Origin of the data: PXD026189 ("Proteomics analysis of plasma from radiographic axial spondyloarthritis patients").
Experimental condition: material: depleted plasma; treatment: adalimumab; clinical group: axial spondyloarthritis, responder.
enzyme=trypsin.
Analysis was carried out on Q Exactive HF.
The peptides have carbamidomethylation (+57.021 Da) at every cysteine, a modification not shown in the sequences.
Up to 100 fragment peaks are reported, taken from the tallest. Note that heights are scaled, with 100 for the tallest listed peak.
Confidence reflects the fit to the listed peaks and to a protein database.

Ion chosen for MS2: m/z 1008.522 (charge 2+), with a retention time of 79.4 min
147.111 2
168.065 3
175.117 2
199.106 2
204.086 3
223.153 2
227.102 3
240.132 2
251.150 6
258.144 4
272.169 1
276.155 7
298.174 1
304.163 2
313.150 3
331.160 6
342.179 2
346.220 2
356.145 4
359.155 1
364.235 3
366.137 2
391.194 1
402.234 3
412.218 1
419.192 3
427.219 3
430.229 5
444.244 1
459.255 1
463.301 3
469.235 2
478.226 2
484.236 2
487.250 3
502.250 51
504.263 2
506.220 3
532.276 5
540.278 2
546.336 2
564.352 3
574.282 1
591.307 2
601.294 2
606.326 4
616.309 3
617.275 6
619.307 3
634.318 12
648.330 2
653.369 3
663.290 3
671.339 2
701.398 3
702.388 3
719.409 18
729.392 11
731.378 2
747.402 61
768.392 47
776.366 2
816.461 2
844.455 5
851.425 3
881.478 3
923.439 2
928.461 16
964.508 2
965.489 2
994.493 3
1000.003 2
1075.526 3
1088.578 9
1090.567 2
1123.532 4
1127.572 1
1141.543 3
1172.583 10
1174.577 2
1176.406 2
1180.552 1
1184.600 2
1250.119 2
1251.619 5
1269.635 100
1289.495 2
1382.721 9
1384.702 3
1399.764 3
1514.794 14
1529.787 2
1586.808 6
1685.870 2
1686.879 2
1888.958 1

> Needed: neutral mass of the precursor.
(m/z − 1.00728) × 2 = 2015.029 Da.

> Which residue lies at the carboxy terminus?
The residue is lysine (K).

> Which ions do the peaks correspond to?
147.111  y1
199.106  b2-NH3
227.102  int PE
258.144  y2-H2O
276.155  y2
304.163  int VGF
313.150  b3-H2O
331.160  b3
342.179  int PPF
356.145  int PEE
359.155  int SDVG
402.234  a4
412.218  b4-H2O
419.192  int DVGF
427.219  int PTLD
430.229  b4
459.255  a5
469.235  b5-H2O
484.236  y4-H2O
487.250  b5
502.250  y4
540.278  int PPFPT
606.326  a6
616.309  b6-H2O
617.275  y5
634.318  b6
653.369  int PPFPTL
671.339  int PFPTLD
719.409  a7
729.392  b7-H2O
747.402  b7
816.461  a8
844.455  b8
928.461  y8
1000.003  p-NH3²⁺
1075.526  y9
1088.578  b10
1172.583  y10
1251.619  y11-H2O
1269.635  y11
1382.721  y12
1399.764  b13
1514.794  b14
1529.787  y13
1586.808  y14
1685.870  y15
1686.879  y15+i

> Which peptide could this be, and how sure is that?
KSDVGFLPPFPTLDPEEK (confidence 0.99)

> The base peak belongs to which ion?
mz=1269.635; ion=y11; description=the last 11 residues (PPFPTLDPEEK), charge 1+

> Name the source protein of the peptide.
Afamin (AFM, P43652), residues 130 to 147.